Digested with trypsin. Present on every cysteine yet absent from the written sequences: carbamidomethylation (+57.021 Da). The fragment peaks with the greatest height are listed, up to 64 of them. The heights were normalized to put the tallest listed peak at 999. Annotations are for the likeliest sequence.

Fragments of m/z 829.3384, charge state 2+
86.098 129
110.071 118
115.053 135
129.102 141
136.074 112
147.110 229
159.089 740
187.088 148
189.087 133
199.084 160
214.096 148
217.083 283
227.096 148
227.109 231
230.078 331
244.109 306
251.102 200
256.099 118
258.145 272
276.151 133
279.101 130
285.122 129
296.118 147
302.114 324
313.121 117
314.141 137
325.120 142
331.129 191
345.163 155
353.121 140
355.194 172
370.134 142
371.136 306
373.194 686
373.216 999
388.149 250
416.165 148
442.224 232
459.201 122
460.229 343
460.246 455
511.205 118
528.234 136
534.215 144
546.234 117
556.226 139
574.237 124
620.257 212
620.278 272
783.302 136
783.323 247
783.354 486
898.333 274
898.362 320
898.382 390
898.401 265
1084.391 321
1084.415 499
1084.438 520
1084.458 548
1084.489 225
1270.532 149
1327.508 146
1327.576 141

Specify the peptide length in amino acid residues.
A total of 14 residues.

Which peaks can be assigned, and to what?
147.11 y1
276.15 y2
373.22 y3
460.25 y4
620.28 y5
783.32 y6
898.36 y7
1084.44 y8
1270.53 y9
1327.51 y10
115.05 b2
230.08 b3
331.13 b4
388.15 b5
574.24 b6
129.10 y1-H2O
258.15 y2-H2O
355.19 y3-H2O
442.22 y4-H2O
534.22 y8-NH3++
313.12 b4-H2O
370.13 b5-H2O
556.23 b6-H2O
546.23 a6
189.09 int(DT-CO)
217.08 int(DT)
244.11 int(GW)
251.10 int(DY-CO)
279.10 int(DY)
302.11 int(WD)
314.14 int(SPE)
345.16 int(TGW)
136.07 immonium Y
159.09 immonium W

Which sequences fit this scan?
GGDTGWWDYCSPEK
Confidence: very high, 99%
Next best: none found

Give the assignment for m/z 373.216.
m/z 373.216 is labelled y3, which refers to the last 3 residues (PEK), charge 1+.

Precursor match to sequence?
The computed m/z is 829.3330; the error is therefore +6.5 ppm.